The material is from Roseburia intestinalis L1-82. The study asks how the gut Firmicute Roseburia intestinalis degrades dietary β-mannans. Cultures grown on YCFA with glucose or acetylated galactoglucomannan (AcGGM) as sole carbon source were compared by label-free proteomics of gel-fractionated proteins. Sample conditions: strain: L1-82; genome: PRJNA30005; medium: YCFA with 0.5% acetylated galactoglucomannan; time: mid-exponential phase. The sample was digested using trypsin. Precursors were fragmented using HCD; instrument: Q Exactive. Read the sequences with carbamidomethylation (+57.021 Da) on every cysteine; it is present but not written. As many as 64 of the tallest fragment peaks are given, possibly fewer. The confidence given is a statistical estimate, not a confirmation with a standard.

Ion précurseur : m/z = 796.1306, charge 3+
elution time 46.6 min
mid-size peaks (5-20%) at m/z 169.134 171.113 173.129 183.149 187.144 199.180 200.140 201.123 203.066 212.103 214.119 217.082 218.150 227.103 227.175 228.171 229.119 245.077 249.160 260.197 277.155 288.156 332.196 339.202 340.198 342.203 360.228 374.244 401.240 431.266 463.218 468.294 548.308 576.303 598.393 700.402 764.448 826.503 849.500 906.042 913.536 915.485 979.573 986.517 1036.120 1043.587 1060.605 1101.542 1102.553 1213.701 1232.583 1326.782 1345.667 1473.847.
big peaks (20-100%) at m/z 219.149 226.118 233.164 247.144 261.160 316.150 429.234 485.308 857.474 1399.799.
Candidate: SDILFLAVKPNKFSEVLPQIK (confidence 0.99)
Elemental formula: C113H184N26O30
Error: +1.2 ppm
Intensity explained: 71%
Backbone bonds with an ion: 13 of 20
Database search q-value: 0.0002
Protein's organism: Roseburia intestinalis
Measured neutral mass: 2385.370 Da
Identified fragments:
y2: 260.20
y4: 485.31
y5: 598.39
y7: 826.50
y8: 913.54
y9: 1060.61
y12: 1399.80
y12^2+: 700.40
y13^2+: 764.45
y15^2+: 849.50
y16^2+: 906.04
y17^2+: 979.57
y18^2+: 1036.12
b2: 203.07
b3: 316.15
b4: 429.23
b5: 576.30
b12: 1326.78
b13: 1473.85
a3: 288.16
a4: 401.24
a5: 548.31
internal AV: 171.11
internal IL-CO: 199.18
internal DI-CO: 201.12
internal PN: 212.10
internal SE: 217.08
internal PQ: 226.12
internal IL: 227.18
internal VK: 228.17
internal DI: 229.12
internal LF-CO: 233.16
internal LF: 261.16
internal FLA: 332.20
internal LPQ: 339.20
internal KPN: 340.20
internal DIL: 342.20
internal ILF: 374.24
internal FLAV: 431.27
internal FSEV: 463.22
internal KPNK: 468.29